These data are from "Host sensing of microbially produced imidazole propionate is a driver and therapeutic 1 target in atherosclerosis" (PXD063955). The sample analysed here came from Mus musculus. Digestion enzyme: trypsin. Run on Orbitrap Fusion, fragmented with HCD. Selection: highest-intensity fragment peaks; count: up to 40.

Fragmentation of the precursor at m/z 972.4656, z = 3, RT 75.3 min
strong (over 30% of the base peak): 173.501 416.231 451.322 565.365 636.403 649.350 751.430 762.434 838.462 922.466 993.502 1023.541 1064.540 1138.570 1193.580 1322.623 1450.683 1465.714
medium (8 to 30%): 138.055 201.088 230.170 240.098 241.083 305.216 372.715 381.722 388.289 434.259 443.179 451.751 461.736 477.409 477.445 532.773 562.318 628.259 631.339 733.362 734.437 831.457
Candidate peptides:
1. [TMTpro]-EQSIC[Carbamidomethyl]AAEEQPTEDGQSDANK[TMTpro]	0.99
Calculated monoisotopic mass: 2914.3748 Da
Precursor mass error: +0.1 ppm
Explained intensity: 71%
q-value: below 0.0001
Source protein: Translocation protein SEC63 homolog (Sec63, Q8VHE0)
Protein's organism: Mus musculus
Precursor neutral mass: 2914.375 Da
Order not shown by the fragments: P11-E13, G15-Q16
Fragment ions: internal-AE at 201.088, intact tag at 305.216, b_1 at 434.259, internal-PTED at 443.179, y_1 at 451.322, b_2 at 562.318, y_2 at 565.365, internal-PTEDGQ at 628.259, b_3-H2O at 631.339, y_3 at 636.403, b_3 at 649.350, y_11++ at 733.362, a_4 at 734.437, y_4 at 751.430, b_4 at 762.434, y_5 at 838.462, b_5 at 922.466, b_6 at 993.502, y_7 at 1023.541, b_7 at 1064.540, y_8 at 1138.570, b_8 at 1193.580, b_9 at 1322.623, b_10 at 1450.683, y_11 at 1465.714